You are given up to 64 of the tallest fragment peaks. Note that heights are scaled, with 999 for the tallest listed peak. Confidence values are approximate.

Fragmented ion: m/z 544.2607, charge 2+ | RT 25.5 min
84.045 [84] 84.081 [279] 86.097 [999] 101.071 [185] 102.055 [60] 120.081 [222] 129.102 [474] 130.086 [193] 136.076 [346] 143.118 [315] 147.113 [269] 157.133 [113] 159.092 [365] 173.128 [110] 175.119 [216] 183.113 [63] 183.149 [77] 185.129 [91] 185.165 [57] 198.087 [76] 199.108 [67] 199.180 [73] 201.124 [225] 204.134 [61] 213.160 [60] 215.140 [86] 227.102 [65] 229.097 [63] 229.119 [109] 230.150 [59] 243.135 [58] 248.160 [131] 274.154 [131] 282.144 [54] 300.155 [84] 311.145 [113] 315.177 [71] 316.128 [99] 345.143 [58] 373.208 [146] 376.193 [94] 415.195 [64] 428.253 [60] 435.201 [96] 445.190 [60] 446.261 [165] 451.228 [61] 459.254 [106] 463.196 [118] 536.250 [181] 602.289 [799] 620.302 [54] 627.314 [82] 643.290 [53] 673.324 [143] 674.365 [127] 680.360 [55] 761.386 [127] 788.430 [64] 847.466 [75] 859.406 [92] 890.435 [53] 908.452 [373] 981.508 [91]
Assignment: IDWAPESNR
Match probability: 0.98
Theoretical neutral mass: 1086.5094 Da
Intensity explained: 34%
Backbone bonds with an ion: 5 of 8
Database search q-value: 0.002
Protein match: Actin-related protein 2/3 complex subunit 1B (Arpc1b, Q9WV32)
Neutral mass: 1086.507 Da
Termini: one end was not made by the enzyme
Ion assignments: 175.119 y1, 376.193 y3, 602.289 y5, 673.324 y6, 859.406 y7, 229.119 b2, 415.195 b3, 201.124 a2, 84.045 imm. E-H2O, 86.097 imm. L/I, 102.055 imm. E, 159.092 imm. W

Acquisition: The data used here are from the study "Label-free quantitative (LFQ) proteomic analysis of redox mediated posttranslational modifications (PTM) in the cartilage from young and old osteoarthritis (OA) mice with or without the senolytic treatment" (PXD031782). In terms of species, the sample is from Mus musculus. Conditions of this sample: strain: C57BL/6; material: knee joint cartilage; health: osteoarthritis (anterior cruciate ligament transection). Peptides were generated by digestion with trypsin. Data acquired on Q Exactive HF.